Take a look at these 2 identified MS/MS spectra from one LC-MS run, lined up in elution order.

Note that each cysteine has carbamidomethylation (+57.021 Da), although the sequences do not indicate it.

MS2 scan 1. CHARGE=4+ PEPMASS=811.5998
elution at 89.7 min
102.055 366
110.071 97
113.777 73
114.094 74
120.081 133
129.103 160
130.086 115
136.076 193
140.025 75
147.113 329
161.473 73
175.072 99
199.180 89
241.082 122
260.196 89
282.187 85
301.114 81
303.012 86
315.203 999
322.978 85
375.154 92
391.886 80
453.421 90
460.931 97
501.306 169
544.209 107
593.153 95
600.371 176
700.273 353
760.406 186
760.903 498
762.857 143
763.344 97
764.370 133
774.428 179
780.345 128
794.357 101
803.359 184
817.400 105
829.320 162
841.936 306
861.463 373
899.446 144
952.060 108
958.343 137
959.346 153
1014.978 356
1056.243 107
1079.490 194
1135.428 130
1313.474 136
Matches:
  FNHDGEEEEEDDDYGSRTGSISSSVSVPAK (90%)
Formula: C133H199N37O58
Protein match: Zinc finger CCCH domain-containing protein 14 (ZC3H14, Q6PJT7)
Order taken from the database: F1-E6, E10-D12, G15-S20, S26-V27, P28-A29
Assignments:
| m/z | ion |
|---|---|
| 315.203 | y3+ |
| 861.463 | y9+ |
| 102.055 | immonium E |
| 700.273 | b6+ |
| 147.113 | y1+ |
| 841.936 | y17++ |
| 136.076 | immonium Y |
| 760.406 | y16++ |
| 774.428 | y8+ |
| 600.371 | y6+ |
| 501.306 | y5+ |
| 829.320 | b7+ |
| 129.103 | y1-H2O+ |
| 959.346 | b8+ isotope |
| 899.446 | y18++ |
| 958.343 | b8+ |
| 1313.474 | b11-H2O+ |
| 120.081 | immonium F |
| 1135.428 | b20++ |
| 130.086 | y1-NH3+ |
| 544.209 | b9++ |
| 175.072 | SS internal |
| 110.071 | immonium H |

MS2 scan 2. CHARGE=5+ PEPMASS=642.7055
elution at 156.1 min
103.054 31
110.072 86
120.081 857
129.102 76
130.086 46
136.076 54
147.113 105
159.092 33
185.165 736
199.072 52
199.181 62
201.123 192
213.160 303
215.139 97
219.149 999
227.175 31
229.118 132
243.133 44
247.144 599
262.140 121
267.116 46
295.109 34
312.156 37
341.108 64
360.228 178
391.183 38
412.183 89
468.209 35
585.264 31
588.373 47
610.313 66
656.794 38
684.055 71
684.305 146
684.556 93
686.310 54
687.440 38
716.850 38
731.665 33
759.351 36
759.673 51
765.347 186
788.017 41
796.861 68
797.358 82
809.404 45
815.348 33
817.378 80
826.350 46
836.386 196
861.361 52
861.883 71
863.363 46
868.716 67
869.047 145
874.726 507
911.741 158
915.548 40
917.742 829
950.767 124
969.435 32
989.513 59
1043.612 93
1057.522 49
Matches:
  FVLVEN[Deamidated]GGVTRWEECSNRFLETGHEDK (95%)
Formula: C139H209N39O47S
Protein match: Starch-binding domain-containing protein 1 (STBD1, O95210)
Order taken from the database: F1-V2, G8-V9, R11-E14, S16-L20, G23-H24
Assignments:
| m/z | ion |
|---|---|
| 219.149 | a2+ |
| 120.081 | immonium F |
| 917.742 | y23+++ |
| 185.165 | VL-CO internal |
| 247.144 | b2+ |
| 874.726 | y22+++ |
| 213.160 | VL internal |
| 836.386 | y21+++ |
| 201.123 | VT internal |
| 765.347 | y18+++ |
| 360.228 | b3+ |
| 229.118 | VE internal |
| 950.767 | y24+++ |
| 262.140 | y2+ |
| 147.113 | y1+ |
| 215.139 | LE-CO internal |
| 110.072 | immonium H |
| 797.358 | y13++ isotope |
| 817.378 | y20+++ |
| 129.102 | y1-H2O+ |
| 796.861 | y13++ |
| 686.310 | y6+ |
| 130.086 | y1-NH3+ |
| 809.404 | b14++ |
| 243.133 | LE internal |
| 391.183 | y3+ |
| 716.850 | y12++ |
| 731.665 | y17+++ |
| 159.092 | immonium W |
| 815.348 | y7+ |
| 585.264 | y5+ |

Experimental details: Source organism: Homo sapiens. Sample conditions: method: Q Exactive, LC-MS/MS. Peptides were produced with trypsin as the protease. Fragmentation: HCD.